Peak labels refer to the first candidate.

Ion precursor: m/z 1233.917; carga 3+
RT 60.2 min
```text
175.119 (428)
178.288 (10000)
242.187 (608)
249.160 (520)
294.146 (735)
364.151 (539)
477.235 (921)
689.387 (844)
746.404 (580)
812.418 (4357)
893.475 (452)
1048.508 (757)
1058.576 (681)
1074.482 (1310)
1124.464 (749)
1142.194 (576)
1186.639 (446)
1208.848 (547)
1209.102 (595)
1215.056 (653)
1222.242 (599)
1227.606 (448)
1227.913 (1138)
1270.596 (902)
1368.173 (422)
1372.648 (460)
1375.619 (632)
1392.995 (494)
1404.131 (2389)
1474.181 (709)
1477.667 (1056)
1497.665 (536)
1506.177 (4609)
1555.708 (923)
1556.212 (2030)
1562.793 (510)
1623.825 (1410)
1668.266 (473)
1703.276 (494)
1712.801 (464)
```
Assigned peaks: 175.12 y1 +R; 1058.58 y11; 1186.64 y13 +GA; 1623.83 y17; 812.42 y17 2+; 1048.51 y21 2+; 1375.62 y27 2+; 1404.13 y28 2+ +G; 1506.18 y30 2+ +GF; 1555.71 y31 2+ +V; 477.24 b4; 689.39 b6 +LV; 746.40 b7 +G; 893.48 b8 +F; 1477.67 b29 2+; 1474.18 y30-CH4SO 2+; 1497.67 y30-NH3 2+; 1668.27 y33-NH3 2+; 1703.28 y34-H2O 2+; 249.16 a2; 1227.91 precursor-H2O 3+; 364.15 int(YAE); 1556.21 y31 2+ iso1
Sequence: IYAELVGFGMSSDAYHM(ox)TSPPENGAGAALAMANALR
Probability correct: 80%
Competing matches: IYAELVGFGM(ox)SSDAYHMTSPPENGAGAALAMANALR (5%)
Neutral mass: 3698.729 Da

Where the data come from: Sample species: Escherichia coli. The proteins underwent trypsin digestion. Recorded with HCD fragmentation (instrument: Orbitrap Fusion Lumos).